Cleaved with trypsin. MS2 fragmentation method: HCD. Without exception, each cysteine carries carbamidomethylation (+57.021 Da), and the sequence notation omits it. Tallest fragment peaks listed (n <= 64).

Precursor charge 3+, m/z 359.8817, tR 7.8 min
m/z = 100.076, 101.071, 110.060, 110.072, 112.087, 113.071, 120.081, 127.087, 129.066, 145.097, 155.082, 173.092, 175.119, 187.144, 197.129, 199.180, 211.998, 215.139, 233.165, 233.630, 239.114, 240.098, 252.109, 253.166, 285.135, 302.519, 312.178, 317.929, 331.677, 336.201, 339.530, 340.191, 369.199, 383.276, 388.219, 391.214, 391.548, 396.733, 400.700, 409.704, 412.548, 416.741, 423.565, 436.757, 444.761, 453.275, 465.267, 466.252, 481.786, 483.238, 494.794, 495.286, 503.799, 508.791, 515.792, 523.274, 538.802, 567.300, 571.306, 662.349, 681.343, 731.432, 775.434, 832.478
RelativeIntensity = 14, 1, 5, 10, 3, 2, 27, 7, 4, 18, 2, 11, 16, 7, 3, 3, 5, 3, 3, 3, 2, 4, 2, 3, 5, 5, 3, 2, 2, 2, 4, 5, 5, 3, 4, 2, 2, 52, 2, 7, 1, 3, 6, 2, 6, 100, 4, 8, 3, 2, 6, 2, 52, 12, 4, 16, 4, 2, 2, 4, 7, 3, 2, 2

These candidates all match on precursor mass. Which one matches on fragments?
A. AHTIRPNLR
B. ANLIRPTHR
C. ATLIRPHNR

Option C. The matched b and y ions number 2 for A, 3 for B and 7 for C.

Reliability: very high, 99%
Peak identities:
110.072	Imm-H
112.087	Imm-R-NH3
145.097	a2
155.082	b2-H2O
173.092	b2
175.119	y1
187.144	int. TL-CO
197.129	int. TL-H2O
215.139	int. TL
252.109	int. HN
302.519	y7 3+
331.677	y5-NH3 2+
336.201	y8 3+
340.191	y5 2+
383.276	int. LIR
388.219	y6-NH3 2+
396.733	y6 2+
444.761	y7-NH3 2+
453.275	y7 2+
494.794	y8-H2O 2+
495.286	y8-NH3 2+
503.799	y8 2+
523.274	y4
662.349	y5-NH3
775.434	y6-NH3